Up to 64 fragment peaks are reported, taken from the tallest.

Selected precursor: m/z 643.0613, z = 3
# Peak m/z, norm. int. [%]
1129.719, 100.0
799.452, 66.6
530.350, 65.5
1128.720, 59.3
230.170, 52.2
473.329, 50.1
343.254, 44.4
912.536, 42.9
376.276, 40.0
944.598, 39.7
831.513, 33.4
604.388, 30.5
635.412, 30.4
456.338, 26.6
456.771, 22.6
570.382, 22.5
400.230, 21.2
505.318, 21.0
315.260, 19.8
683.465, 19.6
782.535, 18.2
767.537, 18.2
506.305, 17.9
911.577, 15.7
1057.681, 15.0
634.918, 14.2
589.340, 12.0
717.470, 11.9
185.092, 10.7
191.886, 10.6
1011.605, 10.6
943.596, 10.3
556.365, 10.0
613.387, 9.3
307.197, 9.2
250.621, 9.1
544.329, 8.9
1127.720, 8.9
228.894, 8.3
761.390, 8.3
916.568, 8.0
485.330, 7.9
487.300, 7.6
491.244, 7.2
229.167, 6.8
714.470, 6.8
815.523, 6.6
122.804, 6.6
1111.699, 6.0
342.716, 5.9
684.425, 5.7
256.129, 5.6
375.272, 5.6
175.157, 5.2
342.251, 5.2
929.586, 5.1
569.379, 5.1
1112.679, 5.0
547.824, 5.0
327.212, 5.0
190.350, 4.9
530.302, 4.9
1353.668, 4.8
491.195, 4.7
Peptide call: [TMT6plex]-AIAQADLVTTAIGPK[TMT6plex]
Confidence: 0.98
Elemental formula: C81[13C]8H153N19[15N]2O25
Calculated monoisotopic mass: 1926.1556 Da
Error: +3.4 ppm
Measured neutral mass: 1926.162 Da
Interpreted peaks: tag ion at 230.170; y1 at 376.276; y2 at 473.329; b3 at 485.330; y3 at 530.350; b4 at 613.387; b5 at 684.425; y5 at 714.470; b6 at 799.452; y6 at 815.523; b7 at 912.536; y7 at 916.568; b8 at 1011.605; y9-NH3 at 1111.699; y9 at 1128.720
Further peaks fit a co-eluting peptide: [TMT6plex]-LLNIVEK[TMT6plex], charge 2, m/z 643.93; its peaks: b2 at 456.338; y2 at 505.318; b3 at 570.382; y3 at 604.388; b4 at 683.465; y4 at 717.470; b5 at 782.535; y5 at 831.513; b6 at 911.577; y6 at 944.598

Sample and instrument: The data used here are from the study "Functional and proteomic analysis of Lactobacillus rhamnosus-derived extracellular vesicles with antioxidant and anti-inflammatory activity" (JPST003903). Organism: Lacticaseibacillus rhamnosus. Sample details: strain: BS-Pro-8 (KCTC 15876BP); material: bacterial vesicles (extracellular vesicles and cell-derived vesicles, pooled); method: TMT 6-plex, nano-LC C18, Orbitrap Exploris 480; tmt channels: extracellular vesicles and cell-derived vesicles. Enzymatic digestion was performed using trypsin. Peptide fragmentation: HCD.